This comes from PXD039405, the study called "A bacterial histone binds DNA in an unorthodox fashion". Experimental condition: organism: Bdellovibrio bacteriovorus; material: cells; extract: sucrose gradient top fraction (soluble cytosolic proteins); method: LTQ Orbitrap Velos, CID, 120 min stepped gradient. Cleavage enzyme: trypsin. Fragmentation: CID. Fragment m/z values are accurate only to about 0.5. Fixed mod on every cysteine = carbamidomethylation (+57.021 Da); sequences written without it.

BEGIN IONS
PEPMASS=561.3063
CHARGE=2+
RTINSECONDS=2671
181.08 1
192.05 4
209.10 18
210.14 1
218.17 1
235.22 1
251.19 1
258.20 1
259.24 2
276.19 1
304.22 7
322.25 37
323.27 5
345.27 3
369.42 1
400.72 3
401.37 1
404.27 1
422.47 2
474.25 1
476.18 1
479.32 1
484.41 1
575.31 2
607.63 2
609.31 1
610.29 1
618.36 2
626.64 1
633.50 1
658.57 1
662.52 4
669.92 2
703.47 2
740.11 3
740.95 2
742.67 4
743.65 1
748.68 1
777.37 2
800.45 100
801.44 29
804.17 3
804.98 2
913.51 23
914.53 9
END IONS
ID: AHLPQTEGLR, probability 0.99
Modified residues: none
Chemical formula: C48H80N16O15
Monoisotopic mass: 1120.5989 Da
Cleavages seen: 3 of 9
Protein: Hydrolase (B9G79_02085, A0A1Z3ND29)
Residues: 21-30
Protein's organism: Bdellovibrio bacteriovorus
Observed mass: 1120.598 Da
Order not fixed by the main ion series: A1-H2, P4-E7, G8-R10
Peak identities: 192.05 b2-NH3; 209.10 b2; 304.22 b3-H2O; 322.25 b3; 345.27 y3; 400.72 y7++; 800.45 y7; 801.44 y7 isotope; 913.51 y8; 914.53 y8 isotope